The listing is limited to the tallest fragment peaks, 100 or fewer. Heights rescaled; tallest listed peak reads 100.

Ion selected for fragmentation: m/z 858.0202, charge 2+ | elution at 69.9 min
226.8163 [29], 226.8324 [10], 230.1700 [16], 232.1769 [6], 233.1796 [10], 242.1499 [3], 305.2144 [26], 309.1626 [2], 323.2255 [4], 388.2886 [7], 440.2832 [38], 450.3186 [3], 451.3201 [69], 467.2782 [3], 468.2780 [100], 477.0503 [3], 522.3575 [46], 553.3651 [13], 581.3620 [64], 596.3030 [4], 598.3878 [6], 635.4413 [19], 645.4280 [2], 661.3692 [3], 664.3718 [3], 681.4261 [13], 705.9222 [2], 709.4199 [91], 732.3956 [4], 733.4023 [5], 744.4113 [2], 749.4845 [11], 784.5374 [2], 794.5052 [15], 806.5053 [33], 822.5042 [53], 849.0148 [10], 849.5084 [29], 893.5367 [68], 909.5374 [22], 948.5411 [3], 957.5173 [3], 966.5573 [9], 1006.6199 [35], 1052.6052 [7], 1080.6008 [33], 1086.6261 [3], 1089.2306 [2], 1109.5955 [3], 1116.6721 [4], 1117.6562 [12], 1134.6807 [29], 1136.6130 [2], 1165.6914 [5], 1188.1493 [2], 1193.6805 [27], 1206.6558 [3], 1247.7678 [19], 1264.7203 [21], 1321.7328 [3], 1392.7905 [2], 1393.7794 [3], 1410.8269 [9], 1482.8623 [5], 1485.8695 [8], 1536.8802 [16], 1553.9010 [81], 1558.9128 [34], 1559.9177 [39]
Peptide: (+304.21)-YIQISGNLAK(+304.21) 99%
Formula: C66[13C]14H133N15[15N]4O21; Precursor mass error: -0.9 ppm; Neutral mass: 1714.026 Da; Order not shown by the fragments: none
Fragment ions: 242.1499 [int. IQ], 305.2144 [intact tag], 440.2832 [a1], 451.3201 [y1], 468.2780 [b1], 522.3575 [y2], 553.3651 [a2], 581.3620 [b2], 635.4413 [y3], 681.4261 [a3], 709.4199 [b3], 749.4845 [y4], 794.5052 [a4], 806.5053 [y5], 822.5042 [b4], 849.0148 [p-H2O^2+], 849.5084 [p-NH3^2+], 893.5367 [y6], 909.5374 [b5], 948.5411 [b6-H2O], 966.5573 [b6], 1006.6199 [y7], 1052.6052 [a7], 1080.6008 [b7], 1116.6721 [y8-H2O], 1117.6562 [y8-NH3], 1134.6807 [y8], 1165.6914 [a8], 1193.6805 [b8], 1247.7678 [y9], 1264.7203 [b9]

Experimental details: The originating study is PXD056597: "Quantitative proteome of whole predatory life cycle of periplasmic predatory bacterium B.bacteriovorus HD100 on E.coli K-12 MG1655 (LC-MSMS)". The sample under study is from Bdellovibrio bacteriovorus HD100. Conditions of this sample: strain: HD100 and K-12 MG1655; material: cell pellet; genotype: wild type; medium: Ca/HEPES buffer. enzyme=trypsin. Analysis was carried out on Orbitrap Fusion Lumos.